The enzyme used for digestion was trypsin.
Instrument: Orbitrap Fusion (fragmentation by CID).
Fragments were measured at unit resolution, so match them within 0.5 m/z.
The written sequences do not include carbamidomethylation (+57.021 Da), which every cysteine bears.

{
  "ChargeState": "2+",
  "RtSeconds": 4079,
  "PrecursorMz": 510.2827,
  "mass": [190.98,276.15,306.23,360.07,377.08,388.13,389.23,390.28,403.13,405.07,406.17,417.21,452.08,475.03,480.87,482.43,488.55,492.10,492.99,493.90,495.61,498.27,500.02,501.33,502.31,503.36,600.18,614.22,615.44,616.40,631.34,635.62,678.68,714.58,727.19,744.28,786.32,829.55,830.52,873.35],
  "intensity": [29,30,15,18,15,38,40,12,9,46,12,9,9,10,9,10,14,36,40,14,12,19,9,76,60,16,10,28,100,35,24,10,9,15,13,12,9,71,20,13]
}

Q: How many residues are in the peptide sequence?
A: Residues: 8.

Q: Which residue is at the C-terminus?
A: Residue: lysine (K).

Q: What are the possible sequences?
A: QM(ox)EILLEK
Probability: 99%

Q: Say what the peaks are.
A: 389.23 (y3 +LEK) | 502.31 (y4 +L) | 615.44 (y5 +I) | 405.07 (b3 +QM(ox)E) | 631.34 (b5 +IL) | 873.35 (b7 +LE) | 388.13 (b3-17) | 614.22 (b5-17) | 377.08 (a3) | 276.15 (y2 or b2) | 744.28 (b6 or y6) | 501.33 (prec-18(2+)) | 390.28 (y3 13C) | 406.17 (b3 13C) | 503.36 (y4 13C) | 616.40 (y5 13C)

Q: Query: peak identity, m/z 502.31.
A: m/z 502.31 is y4: the last 4 residues (LLEK), charge 1+.

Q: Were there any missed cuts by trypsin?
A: It has none.

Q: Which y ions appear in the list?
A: y3, y4 and y5.

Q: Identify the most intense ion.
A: m/z 615.44 represents y5, namely the last 5 residues (ILLEK), charge 1+.